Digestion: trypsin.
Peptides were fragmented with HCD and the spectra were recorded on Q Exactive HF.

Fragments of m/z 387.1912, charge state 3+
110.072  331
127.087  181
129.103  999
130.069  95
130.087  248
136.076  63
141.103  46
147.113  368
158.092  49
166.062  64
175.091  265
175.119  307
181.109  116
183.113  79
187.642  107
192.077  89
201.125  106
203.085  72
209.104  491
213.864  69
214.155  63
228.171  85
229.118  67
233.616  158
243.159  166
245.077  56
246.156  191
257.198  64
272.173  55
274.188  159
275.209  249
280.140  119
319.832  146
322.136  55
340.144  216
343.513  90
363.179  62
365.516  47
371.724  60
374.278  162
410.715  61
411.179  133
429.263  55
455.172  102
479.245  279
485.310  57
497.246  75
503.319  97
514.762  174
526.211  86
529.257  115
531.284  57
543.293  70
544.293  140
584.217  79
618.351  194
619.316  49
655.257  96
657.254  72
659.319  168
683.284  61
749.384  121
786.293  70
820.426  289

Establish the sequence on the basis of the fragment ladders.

The precursor sits at m/z 387.1912 with charge 3+, so the neutral mass is 1158.552 Da.

Take water plus a proton (19.018) as the start and read the y series from the C-terminus:
y1 147.113: +128.095 = K
y2 275.209: +128.096 = K
y3 374.278: +99.069 = V
y4 503.319: +129.041 = E
y5 618.351: +115.032 = D
y6 749.384: +131.033 = M
y7 820.426: +71.042 = A
Difference between MH+ and the last y ion: 339.13 = a gap, left open

b series | from N-terminus | start H+ (1.007):
b2 203.085: +202.078 = a gap that fits A + M, or D + S, or T + T (order open)
b3 340.144: +137.059 = H
b4 411.179: +71.035 = A
b6 657.254: +246.075 = a gap that fits D + M (order open)
b7 786.293: +129.039 = E
Taking water and the last b ion from MH+ leaves 355.26 = a gap, left open

What the steps support is [gap 202.078]HAMDEVKK; they leave the rest open.

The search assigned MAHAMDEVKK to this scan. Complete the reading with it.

- MA: calculated 202.078, observed 202.078
Calculated mass 1158.553 Da; observed 1158.552 Da.

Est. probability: 0.99
Peaks accounted for:
| m/z | ion |
|---|---|
| 110.072 | imm. H |
| 129.103 | y1-H2O |
| 130.087 | y1-NH3 |
| 147.113 | y1 |
| 175.091 | a2 |
| 181.109 | internal AH-CO |
| 187.642 | y3++ |
| 201.125 | internal EV-CO |
| 203.085 | b2 |
| 209.104 | internal AH |
| 228.171 | internal VK |
| 229.118 | internal EV |
| 243.159 | y4-H2O++ |
| 245.077 | internal DE |
| 257.198 | y2-H2O |
| 275.209 | y2 |
| 280.140 | internal AHA |
| 319.832 | y8+++ |
| 322.136 | b3-H2O |
| 340.144 | b3 |
| 343.513 | y9+++ |
| 374.278 | y3 |
| 410.715 | y7++ |
| 411.179 | b4 |
| 455.172 | internal HAMD |
| 479.245 | y8++ |
| 485.310 | y4-H2O |
| 503.319 | y4 |
| 514.762 | y9++ |
| 618.351 | y5 |
| 657.254 | b6 |
| 749.384 | y6 |
| 786.293 | b7 |
| 820.426 | y7 |